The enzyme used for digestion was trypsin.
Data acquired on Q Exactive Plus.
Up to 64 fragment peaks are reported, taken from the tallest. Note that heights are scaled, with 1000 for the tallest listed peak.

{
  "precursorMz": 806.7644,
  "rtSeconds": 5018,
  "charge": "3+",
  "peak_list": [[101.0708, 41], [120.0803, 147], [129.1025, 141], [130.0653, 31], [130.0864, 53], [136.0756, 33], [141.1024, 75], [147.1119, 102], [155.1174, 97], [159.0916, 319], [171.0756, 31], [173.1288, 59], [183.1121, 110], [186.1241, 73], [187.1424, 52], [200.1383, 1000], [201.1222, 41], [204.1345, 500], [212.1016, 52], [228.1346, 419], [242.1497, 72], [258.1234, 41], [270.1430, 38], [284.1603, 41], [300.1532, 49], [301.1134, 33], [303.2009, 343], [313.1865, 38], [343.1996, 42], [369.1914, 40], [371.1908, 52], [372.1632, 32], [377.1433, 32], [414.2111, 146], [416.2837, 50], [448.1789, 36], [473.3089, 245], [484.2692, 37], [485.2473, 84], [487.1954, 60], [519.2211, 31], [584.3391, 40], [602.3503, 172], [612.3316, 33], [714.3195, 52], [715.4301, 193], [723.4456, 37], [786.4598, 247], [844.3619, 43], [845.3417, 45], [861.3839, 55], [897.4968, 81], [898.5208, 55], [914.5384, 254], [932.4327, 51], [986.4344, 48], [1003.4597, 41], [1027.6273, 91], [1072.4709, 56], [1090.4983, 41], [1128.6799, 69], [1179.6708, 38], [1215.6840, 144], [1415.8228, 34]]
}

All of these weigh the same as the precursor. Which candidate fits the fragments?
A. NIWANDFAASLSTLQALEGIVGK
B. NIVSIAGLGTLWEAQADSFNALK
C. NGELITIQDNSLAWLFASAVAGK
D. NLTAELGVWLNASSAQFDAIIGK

A

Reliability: 99%
Ion assignments:
  200.1383 a2
  204.1345 y2
  228.1346 b2
  303.2009 y3
  159.0916 W immonium
  914.5384 y9
  786.4598 y8
  473.3089 y5
  715.4301 y7
  602.3503 y6
  120.0803 F immonium
  414.2111 b3
  1215.6840 y12
  129.1025 y1-H2O
  183.1121 int(SL-H2O)
  147.1119 y1
  1027.6273 y10
  485.2473 b4
  897.4968 y9-NH3
  186.1241 y2-H2O
  242.1497 int(LQ)
  1128.6799 y11
  487.1954 int(WAND)
  173.1288 int(SL-CO)
  1072.4709 b10-H2O
  861.3839 b7
  130.0864 y1-NH3
  371.1908 int(ALEG)
  714.3195 b6
  932.4327 b8
  416.2837 y4
  300.1532 int(LEG)
  986.4344 b9-NH3
  844.3619 b7-NH3
  343.1996 int(TLQ)
  258.1234 int(WA)
  1003.4597 b9
  101.0708 Q immonium
  201.1222 int(SL)
  1090.4983 b10
  584.3391 y6-H2O
  313.1865 int(LQA)
  448.1789 int(ANDF)
  1415.8228 y14
  301.1134 int(AND)
  372.1632 int(WAN)
  377.1433 int(NDF)